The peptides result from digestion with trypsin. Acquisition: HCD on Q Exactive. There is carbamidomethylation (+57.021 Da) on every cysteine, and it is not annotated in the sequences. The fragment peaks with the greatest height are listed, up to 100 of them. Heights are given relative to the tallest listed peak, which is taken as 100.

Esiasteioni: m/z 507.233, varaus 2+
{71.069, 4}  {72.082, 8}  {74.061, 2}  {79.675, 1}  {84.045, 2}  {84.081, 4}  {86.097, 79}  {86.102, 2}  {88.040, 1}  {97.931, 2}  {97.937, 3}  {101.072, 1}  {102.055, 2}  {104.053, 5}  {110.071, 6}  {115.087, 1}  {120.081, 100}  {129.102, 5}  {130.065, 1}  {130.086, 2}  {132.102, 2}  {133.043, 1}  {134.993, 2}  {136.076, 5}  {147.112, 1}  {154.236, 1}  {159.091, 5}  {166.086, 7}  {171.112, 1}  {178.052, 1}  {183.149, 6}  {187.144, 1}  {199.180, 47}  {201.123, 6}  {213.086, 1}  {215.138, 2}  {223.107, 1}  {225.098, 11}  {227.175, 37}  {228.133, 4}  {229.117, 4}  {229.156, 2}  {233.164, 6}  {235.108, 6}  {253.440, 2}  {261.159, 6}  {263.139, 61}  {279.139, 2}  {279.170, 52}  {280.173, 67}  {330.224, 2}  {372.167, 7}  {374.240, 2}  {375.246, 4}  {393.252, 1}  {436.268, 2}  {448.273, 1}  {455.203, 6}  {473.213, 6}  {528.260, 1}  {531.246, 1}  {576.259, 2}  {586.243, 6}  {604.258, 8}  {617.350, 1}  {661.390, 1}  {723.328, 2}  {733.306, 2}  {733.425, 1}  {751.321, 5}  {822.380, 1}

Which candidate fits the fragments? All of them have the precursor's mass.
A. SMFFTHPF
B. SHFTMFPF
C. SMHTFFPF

B
Matched ions (b and y): 3 for A, 7 for B and 4 for C.

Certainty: high, 99%
Annotated peaks: 74.061 -> imm T, 104.053 -> imm M, 110.071 -> imm H, 120.081 -> imm F, 166.086 -> y1, 225.098 -> b2, 263.139 -> y2, 372.167 -> b3, 455.203 -> b4-18, 473.213 -> b4, 576.259 -> a5, 586.243 -> b5-18, 604.258 -> b5, 723.328 -> a6, 733.306 -> b6-18, 751.321 -> b6